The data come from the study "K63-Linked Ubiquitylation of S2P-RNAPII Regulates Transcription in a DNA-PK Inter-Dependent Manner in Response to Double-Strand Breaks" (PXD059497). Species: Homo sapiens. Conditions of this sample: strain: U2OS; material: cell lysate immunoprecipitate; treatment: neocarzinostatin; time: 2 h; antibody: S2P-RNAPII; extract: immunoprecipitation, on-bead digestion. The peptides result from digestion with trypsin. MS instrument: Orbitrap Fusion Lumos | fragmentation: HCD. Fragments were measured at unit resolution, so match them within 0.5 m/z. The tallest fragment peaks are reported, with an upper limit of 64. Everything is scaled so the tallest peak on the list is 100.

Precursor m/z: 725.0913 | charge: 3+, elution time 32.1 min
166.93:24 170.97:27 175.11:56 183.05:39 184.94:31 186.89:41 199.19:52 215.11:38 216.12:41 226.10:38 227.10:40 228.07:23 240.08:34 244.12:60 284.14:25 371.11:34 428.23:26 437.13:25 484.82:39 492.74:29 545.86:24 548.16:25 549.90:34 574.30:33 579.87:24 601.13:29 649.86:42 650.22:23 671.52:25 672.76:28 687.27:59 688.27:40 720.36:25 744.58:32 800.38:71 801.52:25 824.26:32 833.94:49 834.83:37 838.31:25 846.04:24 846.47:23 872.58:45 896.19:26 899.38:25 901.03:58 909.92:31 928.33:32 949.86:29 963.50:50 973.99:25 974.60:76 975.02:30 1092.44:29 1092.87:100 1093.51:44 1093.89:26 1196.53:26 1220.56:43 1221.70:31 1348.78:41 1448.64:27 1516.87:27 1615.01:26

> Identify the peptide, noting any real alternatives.
ILKEIEVKKEYLSSLQPR
Estimated probability: 99%

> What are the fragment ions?
y1 175.11, a2 199.19, b2 227.10, y16(3+) 649.86, y6 or b11(2+) 687.27, y7 800.38, y7+i 801.52, y15(2+) 909.92, y8 963.50, y16(2+) 973.99, y9 1092.44, y10 1220.56, y10+i 1221.70, y11 1348.78

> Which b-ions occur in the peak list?
b2.

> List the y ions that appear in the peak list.
y1, y7, y8, y9, y10, y11, y15 and y16.

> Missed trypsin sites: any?
3, located after K3, K8 and K9.

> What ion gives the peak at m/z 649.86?
m/z 649.86 is assigned as y16(3+), that is, the last 16 residues (KEIEVKKEYLSSLQPR), charge 3+.